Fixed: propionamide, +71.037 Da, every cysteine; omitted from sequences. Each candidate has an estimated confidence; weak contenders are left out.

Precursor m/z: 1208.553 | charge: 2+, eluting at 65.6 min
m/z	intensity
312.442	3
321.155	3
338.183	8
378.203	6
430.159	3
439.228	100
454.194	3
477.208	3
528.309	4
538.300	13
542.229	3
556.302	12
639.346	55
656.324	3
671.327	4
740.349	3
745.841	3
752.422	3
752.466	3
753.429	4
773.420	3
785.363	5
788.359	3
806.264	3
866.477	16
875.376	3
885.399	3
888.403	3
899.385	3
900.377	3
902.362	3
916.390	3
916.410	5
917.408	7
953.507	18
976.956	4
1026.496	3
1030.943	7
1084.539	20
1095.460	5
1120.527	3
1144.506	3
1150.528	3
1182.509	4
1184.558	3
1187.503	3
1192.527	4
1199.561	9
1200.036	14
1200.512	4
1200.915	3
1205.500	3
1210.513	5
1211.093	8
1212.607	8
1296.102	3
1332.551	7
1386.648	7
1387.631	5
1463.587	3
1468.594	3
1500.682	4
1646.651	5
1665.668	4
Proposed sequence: LIEAEDNMNCQMSNITVTYR
Confidence: 0.99
Theoretical neutral mass: 2415.0869 Da
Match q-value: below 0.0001
Species: Homo sapiens
Measured neutral mass: 2415.091 Da
Stretches of unproven order: A4-E5, Y19-R20
Annotation: 321.16 y2-NH3; 338.18 y2; 430.16 internal AEDN; 439.23 y3; 538.30 y4; 556.30 b5; 639.35 y5; 671.33 b6; 752.42 y6; 785.36 b7; 866.48 y7; 899.39 b8-NH3; 916.41 b8; 953.51 y8; 1030.94 y17++; 1084.54 y9; 1095.46 y18++; 1199.56 p-H2O++; 1200.04 p-NH3++; 1212.61 y10; 1332.55 b11; 1386.65 y11; 1463.59 b12; 1500.68 y12; 1646.65 b14-H2O

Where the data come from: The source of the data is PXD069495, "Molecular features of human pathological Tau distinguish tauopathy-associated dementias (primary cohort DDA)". The sample analysed here came from Homo sapiens. The sample: material: cerebral cortex; clinical group: chronic traumatic encephalopathy; extract: sarkosyl-insoluble fraction. Protease used: trypsin. Mass spectrometer used: timsTOF Pro.